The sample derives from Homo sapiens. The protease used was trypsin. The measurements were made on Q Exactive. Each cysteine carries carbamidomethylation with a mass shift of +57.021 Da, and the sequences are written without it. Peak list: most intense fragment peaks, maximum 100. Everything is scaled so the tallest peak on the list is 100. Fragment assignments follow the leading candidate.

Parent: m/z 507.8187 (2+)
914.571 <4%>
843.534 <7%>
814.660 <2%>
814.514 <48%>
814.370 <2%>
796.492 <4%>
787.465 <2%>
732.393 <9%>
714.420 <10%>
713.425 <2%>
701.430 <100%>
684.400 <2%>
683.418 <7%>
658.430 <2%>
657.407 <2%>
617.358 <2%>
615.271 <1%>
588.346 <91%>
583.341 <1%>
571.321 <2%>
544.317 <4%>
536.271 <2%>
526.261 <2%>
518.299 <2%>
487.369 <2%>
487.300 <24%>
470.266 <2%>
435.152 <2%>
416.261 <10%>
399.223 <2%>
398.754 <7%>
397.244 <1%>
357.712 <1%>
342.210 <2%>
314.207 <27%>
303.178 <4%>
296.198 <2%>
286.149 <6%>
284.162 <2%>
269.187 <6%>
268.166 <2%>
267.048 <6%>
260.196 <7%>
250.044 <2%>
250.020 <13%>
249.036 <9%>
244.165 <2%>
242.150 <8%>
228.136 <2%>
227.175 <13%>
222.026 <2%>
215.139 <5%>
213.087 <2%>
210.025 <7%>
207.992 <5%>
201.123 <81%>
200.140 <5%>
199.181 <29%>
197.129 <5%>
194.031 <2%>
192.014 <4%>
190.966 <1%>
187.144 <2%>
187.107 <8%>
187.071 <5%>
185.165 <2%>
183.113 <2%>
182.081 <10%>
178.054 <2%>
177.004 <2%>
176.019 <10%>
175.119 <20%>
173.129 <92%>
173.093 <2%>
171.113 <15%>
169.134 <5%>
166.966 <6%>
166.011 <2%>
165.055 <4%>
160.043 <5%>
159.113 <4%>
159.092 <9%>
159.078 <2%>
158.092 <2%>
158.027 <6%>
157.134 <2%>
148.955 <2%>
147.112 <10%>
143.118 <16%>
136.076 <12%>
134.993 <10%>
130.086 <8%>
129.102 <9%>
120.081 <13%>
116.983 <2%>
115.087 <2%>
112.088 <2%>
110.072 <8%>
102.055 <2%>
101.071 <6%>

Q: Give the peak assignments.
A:
| m/z | ion |
|---|---|
| 175.119 | y1 +R |
| 303.178 | y2 +Q |
| 416.261 | y3 +L |
| 487.300 | y4 +A |
| 588.346 | y5 +T |
| 701.430 | y6 +L |
| 814.514 | y7 +I |
| 201.123 | b2 +SL |
| 314.207 | b3 +I |
| 158.092 | y1-NH3 |
| 286.149 | y2-NH3 |
| 571.321 | y5-NH3 |
| 683.418 | y6-H2O |
| 684.400 | y6-NH3 |
| 342.210 | y6-H2O²⁺ |
| 398.754 | y7-H2O²⁺ |
| 183.113 | b2-H2O |
| 296.198 | b3-H2O |
| 173.129 | a2 |
| 173.093 | internal TA |
| 187.144 | internal LT-CO |
| 197.129 | internal LT-H2O |
| 199.181 | internal LI-CO |
| 215.139 | internal LT |
| 227.175 | internal LI |
| 242.150 | internal LQ |
| 101.071 | imm. Q |
| 112.088 | imm. R-NH3 |

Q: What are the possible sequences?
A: SLILTALQR (very strong)

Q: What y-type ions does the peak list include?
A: y1, y2, y3, y4, y5, y6 and y7.

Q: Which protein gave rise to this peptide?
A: Importin-4 (IPO4, Q8TEX9), residues 82 to 90.

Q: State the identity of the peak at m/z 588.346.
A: The peak at m/z 588.346 comes from y5, that is, the last 5 residues (TALQR), charge 1+.